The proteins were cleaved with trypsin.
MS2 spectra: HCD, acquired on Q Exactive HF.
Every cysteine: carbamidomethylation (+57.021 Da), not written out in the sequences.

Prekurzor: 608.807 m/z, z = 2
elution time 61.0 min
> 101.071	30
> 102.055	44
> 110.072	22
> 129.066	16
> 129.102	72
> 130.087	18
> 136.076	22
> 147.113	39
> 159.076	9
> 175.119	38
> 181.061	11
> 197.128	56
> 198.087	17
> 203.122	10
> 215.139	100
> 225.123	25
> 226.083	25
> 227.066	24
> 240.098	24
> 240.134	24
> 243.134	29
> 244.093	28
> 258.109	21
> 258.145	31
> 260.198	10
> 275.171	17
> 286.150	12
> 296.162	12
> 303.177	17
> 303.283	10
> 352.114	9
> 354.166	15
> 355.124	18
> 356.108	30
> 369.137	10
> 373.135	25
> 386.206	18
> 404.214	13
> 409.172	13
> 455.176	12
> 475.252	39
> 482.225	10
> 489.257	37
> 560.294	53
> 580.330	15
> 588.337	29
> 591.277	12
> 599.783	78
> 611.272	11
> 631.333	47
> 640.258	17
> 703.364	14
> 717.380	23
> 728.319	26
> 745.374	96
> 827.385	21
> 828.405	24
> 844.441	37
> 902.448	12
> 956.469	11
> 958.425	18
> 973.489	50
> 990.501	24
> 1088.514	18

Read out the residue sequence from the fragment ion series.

Since the precursor at m/z 608.807 has charge 2+, its neutral mass is 1215.599 Da.

We read the y series from the C-terminus, starting from water plus a proton (19.018):
y1 147.113: +128.095 = K
y2 275.171: +128.058 = Q
y3 404.214: +129.043 = E
y4 475.252: +71.038 = A
y5 588.337: +113.085 = L/I
y6 717.380: +129.043 = E
Mass difference, last y ion to MH+: 499.23 = a gap, left open

Sequence with mass gaps: {499.23}ELAEQK. Each L may be isoleucine.

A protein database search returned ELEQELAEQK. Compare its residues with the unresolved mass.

The gap of 499.23 is ELEQ, calculated 499.228.
Calculated mass 1215.598 Da; observed 1215.599 Da.

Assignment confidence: confident, 99%
Assignments: 101.071 Imm-Q, 102.055 a1, 129.102 y1-H2O, 130.087 y1-NH3, 147.113 y1, 215.139 a2, 225.123 b2-H2O, 243.134 b2, 258.145 y2-NH3, 275.171 y2, 354.166 b3-H2O, 386.206 y3-H2O, 404.214 y3, 475.252 y4, 482.225 b4-H2O, 588.337 y5, 611.272 b5-H2O, 717.380 y6, 828.405 y7-NH3, 956.469 y8-H2O